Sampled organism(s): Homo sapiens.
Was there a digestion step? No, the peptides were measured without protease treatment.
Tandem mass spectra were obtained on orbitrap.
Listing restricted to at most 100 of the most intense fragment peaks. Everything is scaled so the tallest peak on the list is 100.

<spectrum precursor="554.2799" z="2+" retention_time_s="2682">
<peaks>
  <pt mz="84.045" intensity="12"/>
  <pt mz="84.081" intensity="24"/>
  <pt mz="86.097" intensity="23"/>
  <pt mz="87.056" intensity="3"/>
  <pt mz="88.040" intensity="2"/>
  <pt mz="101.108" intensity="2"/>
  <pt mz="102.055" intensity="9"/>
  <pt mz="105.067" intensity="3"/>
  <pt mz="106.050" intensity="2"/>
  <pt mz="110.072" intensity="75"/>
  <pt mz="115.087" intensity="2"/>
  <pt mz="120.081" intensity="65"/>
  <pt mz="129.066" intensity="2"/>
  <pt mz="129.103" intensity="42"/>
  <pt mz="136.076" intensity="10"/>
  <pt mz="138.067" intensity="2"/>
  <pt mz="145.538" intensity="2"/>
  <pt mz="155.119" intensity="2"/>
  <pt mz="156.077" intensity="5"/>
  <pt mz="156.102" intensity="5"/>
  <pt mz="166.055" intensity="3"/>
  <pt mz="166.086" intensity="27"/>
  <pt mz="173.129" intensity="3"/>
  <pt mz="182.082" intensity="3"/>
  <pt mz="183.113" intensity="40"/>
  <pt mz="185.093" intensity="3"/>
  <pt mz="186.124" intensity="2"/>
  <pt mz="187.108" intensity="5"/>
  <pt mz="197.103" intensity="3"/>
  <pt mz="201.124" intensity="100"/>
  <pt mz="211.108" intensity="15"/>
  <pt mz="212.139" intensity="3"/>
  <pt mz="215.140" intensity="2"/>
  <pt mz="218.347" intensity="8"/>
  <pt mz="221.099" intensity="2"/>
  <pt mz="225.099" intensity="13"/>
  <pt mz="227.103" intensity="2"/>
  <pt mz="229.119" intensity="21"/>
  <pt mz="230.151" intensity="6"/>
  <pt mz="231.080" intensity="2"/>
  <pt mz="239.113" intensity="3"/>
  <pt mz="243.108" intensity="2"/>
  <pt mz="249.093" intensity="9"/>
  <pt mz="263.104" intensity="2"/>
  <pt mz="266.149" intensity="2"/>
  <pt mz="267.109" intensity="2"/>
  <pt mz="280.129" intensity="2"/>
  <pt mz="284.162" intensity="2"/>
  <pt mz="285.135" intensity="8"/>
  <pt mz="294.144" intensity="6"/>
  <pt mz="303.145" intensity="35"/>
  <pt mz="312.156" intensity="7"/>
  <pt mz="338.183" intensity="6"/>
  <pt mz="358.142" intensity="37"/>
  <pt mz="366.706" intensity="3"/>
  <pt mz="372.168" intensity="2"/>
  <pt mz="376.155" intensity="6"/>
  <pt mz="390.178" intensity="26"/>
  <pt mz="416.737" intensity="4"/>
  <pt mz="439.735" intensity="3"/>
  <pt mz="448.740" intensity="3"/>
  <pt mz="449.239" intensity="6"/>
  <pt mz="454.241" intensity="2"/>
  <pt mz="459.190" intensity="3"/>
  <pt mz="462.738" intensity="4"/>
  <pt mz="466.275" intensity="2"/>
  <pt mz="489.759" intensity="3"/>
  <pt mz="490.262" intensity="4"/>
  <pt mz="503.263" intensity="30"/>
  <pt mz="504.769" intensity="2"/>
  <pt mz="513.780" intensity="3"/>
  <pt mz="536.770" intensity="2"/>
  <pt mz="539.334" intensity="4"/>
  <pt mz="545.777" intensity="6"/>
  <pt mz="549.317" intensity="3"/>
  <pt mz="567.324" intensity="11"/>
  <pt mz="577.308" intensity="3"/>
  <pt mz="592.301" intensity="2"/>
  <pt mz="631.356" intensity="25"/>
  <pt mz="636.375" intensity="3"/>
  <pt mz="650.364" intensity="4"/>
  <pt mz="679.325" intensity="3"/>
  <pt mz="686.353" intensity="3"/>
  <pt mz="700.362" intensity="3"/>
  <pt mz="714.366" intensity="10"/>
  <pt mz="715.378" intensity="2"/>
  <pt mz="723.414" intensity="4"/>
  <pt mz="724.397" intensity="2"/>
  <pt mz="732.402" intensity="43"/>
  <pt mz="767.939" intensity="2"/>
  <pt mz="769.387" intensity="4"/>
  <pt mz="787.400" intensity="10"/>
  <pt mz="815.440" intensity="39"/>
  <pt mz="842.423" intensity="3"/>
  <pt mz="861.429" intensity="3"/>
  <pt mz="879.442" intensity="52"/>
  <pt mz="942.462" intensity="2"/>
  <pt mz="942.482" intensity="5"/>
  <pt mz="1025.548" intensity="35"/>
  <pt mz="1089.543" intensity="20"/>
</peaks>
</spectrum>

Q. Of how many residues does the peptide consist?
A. Number of residues: 9.

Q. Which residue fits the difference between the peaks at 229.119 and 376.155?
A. Observed difference: 147.036. Matching residue: methionine (M) with oxidation. Residue mass: 147.035.

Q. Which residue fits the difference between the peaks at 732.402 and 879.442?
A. The interval measures 147.040 and matches methionine (M) with oxidation, residue mass 147.035.

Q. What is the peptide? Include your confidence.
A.
* EVM[Oxidation]TKLSHF	0.99

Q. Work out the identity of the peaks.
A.
- imm E-H2O, 84.045
- imm K-NH3, 84.081
- imm L/I, 86.097
- imm K, 101.108
- a1, 102.055
- imm H, 110.072
- imm F, 120.081
- y1, 166.086
- internal SH-CO, 197.103
- a2, 201.124
- b2-H2O, 211.108
- internal TK-H2O, 212.139
- internal SH, 225.099
- b2, 229.119
- internal TK, 230.151
- y2-H2O, 285.135
- b5-H2O(2+), 294.144
- y2, 303.145
- b3-CH4SO, 312.156
- internal LSH, 338.183
- b3-H2O, 358.142
- y6(2+), 366.706
- y3-H2O, 372.168
- b3, 376.155
- y3, 390.178
- b4-H2O, 459.190
- b8-H2O(2+), 462.738
- internal KLSH, 466.275
- y8(2+), 489.759
- y4, 503.263
- y5, 631.356
- b6-H2O, 700.362
- y6-NH3, 715.378
- y6, 732.402
- b7-H2O, 787.400
- y7-CH4SO, 815.440
- y7-H2O, 861.429
- y7, 879.442
- b8, 942.462

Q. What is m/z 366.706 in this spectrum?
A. That's y6(2+) at m/z 366.706, in other words the last 6 residues (TKLSHF), charge 2+.